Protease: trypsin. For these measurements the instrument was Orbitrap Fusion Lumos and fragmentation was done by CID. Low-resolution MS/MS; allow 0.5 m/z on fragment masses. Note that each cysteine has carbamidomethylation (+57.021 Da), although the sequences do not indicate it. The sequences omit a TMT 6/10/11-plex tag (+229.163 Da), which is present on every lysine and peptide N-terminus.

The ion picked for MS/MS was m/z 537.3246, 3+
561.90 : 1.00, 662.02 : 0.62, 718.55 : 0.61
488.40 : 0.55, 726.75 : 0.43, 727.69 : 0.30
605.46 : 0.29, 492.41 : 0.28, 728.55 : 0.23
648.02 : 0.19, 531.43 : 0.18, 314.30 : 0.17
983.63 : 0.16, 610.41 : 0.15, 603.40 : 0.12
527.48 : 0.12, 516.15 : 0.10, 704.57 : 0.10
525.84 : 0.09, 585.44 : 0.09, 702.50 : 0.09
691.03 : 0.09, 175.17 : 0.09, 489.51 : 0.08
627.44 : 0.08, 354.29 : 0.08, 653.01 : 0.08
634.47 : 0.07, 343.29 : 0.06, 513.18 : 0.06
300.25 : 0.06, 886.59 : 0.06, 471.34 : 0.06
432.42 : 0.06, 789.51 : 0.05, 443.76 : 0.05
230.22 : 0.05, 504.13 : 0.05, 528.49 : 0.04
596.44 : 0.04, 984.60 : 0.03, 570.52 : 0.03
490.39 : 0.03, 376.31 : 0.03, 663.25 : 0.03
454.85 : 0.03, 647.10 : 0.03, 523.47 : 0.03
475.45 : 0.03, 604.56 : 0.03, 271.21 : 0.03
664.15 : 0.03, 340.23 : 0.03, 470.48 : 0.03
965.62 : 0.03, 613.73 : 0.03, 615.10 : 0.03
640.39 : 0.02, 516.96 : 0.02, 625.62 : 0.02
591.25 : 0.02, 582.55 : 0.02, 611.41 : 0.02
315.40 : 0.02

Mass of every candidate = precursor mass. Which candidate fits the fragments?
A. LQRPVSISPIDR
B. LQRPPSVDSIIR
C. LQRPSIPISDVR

Option: B; peptide: LQRPPSVDSIIR. Ion matches (b and y): 13 for A, 21 for B and 13 for C.

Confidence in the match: 99%
Fragment annotation: 561.90 = b8(2+), 662.02 = b10(2+), 718.55 = b11(2+), 488.40 = y4, 605.46 = b9(2+), 492.41 = y9(2+), 531.43 = parent-H2O(3+), 314.30 = b3(2+), 983.63 = y9, 610.41 = b3-NH3, 603.40 = y5, 585.44 = y5-H2O, 702.50 = y6, 175.17 = y1, 489.51 = y4 M+1, 627.44 = b3, 653.01 = b10-H2O(2+), 634.47 = y11(2+), 343.29 = b1, 886.59 = y8, 789.51 = y7, 443.76 = y8(2+), 984.60 = y9 M+1, 570.52 = y10(2+), 454.85 = b6(2+), 604.56 = y5 M+1, 271.21 = y2-NH3, 965.62 = y9-H2O, 611.41 = b3-NH3 M+1